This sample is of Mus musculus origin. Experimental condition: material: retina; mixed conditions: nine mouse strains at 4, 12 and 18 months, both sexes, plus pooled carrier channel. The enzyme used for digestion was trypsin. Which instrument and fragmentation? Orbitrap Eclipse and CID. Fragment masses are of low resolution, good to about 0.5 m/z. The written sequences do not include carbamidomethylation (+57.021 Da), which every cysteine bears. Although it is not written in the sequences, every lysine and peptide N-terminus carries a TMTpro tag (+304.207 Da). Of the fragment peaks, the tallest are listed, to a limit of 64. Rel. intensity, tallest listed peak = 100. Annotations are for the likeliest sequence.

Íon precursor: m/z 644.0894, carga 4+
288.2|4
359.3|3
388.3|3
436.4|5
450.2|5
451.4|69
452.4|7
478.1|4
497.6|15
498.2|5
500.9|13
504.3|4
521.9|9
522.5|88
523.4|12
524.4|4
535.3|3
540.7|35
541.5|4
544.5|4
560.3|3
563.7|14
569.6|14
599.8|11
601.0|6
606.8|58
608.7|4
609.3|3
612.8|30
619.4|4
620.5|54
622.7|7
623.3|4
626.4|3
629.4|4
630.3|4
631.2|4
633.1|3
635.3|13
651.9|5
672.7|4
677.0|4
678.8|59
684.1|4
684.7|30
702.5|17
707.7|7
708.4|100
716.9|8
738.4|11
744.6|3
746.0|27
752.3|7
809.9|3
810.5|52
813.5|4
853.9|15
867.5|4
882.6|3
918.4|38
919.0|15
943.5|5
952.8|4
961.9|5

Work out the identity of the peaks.
y(1) +K at 451.4, y(2) +A at 522.5, y(4) +SE at 738.4, y(5) +E at 867.5, b(3) +EDA at 620.5, b(6) +PPE at 943.5, b(8)++ +DK at 746.0, b(9)++ +E at 810.5, b(10)++ +S at 853.9, b(11)++ +E at 918.4, y(1) isotope at 452.4, y(2) isotope at 523.4

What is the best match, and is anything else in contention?
EDAPPEDKESESEAK (secure)

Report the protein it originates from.
Phosphatidate cytidylyltransferase 2 (Cds2, Q99L43), residues 11 to 25.

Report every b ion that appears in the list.
b3, b6, b8, b9, b10 and b11.

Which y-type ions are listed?
y1, y2, y4 and y5.

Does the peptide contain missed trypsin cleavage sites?
Yes, 1: after K8.